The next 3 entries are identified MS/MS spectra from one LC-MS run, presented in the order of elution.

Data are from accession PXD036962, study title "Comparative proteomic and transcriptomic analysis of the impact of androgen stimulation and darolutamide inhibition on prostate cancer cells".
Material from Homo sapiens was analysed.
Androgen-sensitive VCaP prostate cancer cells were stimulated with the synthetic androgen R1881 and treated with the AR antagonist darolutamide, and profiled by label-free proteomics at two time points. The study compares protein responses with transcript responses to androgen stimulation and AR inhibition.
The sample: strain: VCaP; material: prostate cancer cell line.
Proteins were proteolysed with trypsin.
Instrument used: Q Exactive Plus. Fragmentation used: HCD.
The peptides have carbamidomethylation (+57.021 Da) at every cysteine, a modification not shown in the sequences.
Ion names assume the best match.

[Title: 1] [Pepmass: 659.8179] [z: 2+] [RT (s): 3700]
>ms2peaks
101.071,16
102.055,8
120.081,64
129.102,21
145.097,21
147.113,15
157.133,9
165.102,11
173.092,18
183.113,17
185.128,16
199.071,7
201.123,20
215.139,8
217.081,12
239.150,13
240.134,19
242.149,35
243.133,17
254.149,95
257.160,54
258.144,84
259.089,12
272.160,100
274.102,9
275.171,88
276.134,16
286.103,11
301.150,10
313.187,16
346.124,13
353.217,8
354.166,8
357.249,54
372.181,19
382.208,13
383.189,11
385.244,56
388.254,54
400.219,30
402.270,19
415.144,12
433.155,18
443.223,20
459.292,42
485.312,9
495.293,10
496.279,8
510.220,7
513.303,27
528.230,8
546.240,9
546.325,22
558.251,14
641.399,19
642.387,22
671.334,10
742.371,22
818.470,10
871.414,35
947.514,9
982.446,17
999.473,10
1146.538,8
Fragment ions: y1 +K (147.11); y3 +GD[Dehydrated] (301.15); y5 +AA (443.22); y6 +D (558.25); y7 +L (671.33); y8 +A (742.37); y9 +E (871.41); y10 +Q (999.47); y11 +F (1146.54); b2 +TA (173.09); y1-H2O (129.10); y10-NH3 (982.45); a2 (145.10); imm. Q (101.07); imm. E (102.06); imm. F (120.08)
Sequence: TAFQEALDAAGD[Dehydrated]K [good, 90%]
Modified residues: dehydration on D12
Bonds covered: 9 of 12

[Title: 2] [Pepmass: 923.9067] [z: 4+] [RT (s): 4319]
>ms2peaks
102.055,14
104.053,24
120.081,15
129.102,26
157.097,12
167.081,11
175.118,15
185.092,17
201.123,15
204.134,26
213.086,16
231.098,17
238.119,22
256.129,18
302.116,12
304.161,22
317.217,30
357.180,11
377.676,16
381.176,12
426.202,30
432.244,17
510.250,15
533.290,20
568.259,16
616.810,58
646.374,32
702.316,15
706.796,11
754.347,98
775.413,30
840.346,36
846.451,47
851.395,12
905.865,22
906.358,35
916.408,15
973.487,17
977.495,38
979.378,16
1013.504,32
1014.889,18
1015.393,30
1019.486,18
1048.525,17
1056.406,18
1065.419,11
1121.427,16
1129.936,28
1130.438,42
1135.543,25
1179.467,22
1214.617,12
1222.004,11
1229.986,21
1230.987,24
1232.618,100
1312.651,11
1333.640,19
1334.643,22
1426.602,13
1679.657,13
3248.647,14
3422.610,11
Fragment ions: y2 +GK (204.13); y3 +L (317.22); y4 +D (432.24); y5 +T (533.29); y6 +L (646.37); y7 +E (775.41); y8 +A (846.45); y9 +M (977.50); y10 +A (1048.53); y11 +S (1135.54); y12 +P (1232.62); y12²⁺ (616.81); y13 +T (1333.64); b8 (754.35); b8²⁺ (377.68); b9 +P (851.40); b9²⁺ (426.20); b11 +PA (1019.49); b11²⁺ (510.25); b17 (1679.66); b17²⁺ (840.35); b18²⁺ +M (905.87); b19²⁺ +M[Oxidation] (979.38); b20²⁺ +A (1014.89); b21²⁺ +T (1065.42); b22²⁺ +E (1129.94); b23²⁺ +V (1179.47); b24²⁺ +T (1229.99); y1-H2O (129.10); y12-H2O (1214.62); b3-H2O²⁺ (120.08); b21-H2O²⁺ (1056.41); b22-NH3²⁺ (1121.43); int PS-CO (157.10); int PS-H2O (167.08); int PS (185.09); int VT (201.12); int TE-H2O (213.09); int TE (231.10); int SAP-H2O (238.12); int SAP (256.13); int PPAD (381.18); imm. E (102.06); imm. M (104.05); b18²⁺ isotope (906.36); b20²⁺ isotope (1015.39); b22²⁺ isotope (1130.44); y13 isotope (1334.64)
Sequence: KGADHSSAPPADGDDEEMM[Oxidation]ATEVTPSAMAELTDLGK picked at isotope +2 [good, 95%] or KGADHSSAPPADGDDEEM[Oxidation]MATEVTPSAMAELTDLGK picked at isotope +2 [speculative, 5%]
The fragments leave the site open.
Modified residues: oxidation on M19
Bonds covered: 21 of 35

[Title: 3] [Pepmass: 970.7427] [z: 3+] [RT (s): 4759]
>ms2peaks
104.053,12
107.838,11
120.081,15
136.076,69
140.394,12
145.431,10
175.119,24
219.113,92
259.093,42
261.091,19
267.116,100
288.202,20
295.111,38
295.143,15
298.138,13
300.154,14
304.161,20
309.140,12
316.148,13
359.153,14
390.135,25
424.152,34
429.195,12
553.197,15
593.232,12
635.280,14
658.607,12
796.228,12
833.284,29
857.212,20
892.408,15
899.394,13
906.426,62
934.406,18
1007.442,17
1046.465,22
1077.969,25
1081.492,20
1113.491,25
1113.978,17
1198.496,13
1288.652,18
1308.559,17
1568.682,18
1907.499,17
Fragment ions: y1 +R (175.12); y2 +E (304.16); y5 +MAE (635.28); y7 +KE (892.41); y8 +D (1007.44); y13 (1568.68); y16²⁺ +DAI (934.41); y19²⁺ +DTA (1077.97); y20²⁺ +A (1113.49); b2 +YM (295.11); b3 +E (424.15); b4 +E (553.20); y5-H2O²⁺ (309.14); y20-CH4SO²⁺ (1081.49); a2 (267.12); int EE (259.09); int ME (261.09); int DAI (300.15); int ADTA (359.15); int DAIE (429.20); imm. M (104.05); imm. Y (136.08)
Sequence: YMEEMADTADAIEM[Oxidation]ATLDKEMAEER picked at isotope +1 [firm, 99%]
Modified residues: oxidation on M14
Bonds covered: 12 of 24